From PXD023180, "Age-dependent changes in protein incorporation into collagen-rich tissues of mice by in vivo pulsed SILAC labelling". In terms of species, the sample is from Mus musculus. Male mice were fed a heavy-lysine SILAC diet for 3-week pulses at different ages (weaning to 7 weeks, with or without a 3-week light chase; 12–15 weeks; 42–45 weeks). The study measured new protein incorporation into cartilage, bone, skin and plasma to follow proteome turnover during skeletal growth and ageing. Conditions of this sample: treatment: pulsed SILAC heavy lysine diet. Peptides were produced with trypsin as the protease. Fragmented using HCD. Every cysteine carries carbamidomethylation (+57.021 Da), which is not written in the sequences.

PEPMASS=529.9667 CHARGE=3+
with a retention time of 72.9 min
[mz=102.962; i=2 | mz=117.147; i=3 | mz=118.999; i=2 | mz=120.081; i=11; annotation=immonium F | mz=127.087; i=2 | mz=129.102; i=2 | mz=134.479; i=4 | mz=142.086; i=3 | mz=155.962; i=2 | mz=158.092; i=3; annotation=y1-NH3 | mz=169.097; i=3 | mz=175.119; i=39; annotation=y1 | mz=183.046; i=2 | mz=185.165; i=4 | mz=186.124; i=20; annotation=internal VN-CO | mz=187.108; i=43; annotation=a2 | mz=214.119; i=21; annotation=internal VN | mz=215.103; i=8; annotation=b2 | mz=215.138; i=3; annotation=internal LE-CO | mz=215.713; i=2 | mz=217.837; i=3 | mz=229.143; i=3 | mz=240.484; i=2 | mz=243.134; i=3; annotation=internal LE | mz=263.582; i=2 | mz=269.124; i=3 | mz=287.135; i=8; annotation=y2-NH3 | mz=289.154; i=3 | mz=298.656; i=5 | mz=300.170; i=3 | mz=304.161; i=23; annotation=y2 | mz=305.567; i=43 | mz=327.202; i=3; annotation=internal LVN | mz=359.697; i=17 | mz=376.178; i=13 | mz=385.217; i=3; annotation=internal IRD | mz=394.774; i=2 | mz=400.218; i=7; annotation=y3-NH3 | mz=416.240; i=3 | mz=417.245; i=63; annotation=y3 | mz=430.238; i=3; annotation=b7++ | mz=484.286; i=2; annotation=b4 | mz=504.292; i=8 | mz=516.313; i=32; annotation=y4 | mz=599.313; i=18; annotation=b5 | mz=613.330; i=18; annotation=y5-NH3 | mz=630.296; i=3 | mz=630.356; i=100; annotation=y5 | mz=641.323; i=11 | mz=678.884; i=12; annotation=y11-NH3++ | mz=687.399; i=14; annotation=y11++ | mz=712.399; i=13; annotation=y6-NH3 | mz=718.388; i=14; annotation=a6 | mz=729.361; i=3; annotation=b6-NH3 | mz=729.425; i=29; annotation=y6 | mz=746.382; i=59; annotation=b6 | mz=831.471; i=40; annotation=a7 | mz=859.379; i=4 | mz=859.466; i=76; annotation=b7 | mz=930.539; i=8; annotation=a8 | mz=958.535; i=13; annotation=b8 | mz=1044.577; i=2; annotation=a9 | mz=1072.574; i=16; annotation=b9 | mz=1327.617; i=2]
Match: DVIRDFLVNVLER, 99%
Modified residues: none
Molecular formula: C71H118N20O21
Cleavages seen: 10 of 12
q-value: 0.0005
Order not fixed by the main ion series: D1-V2, I3-R4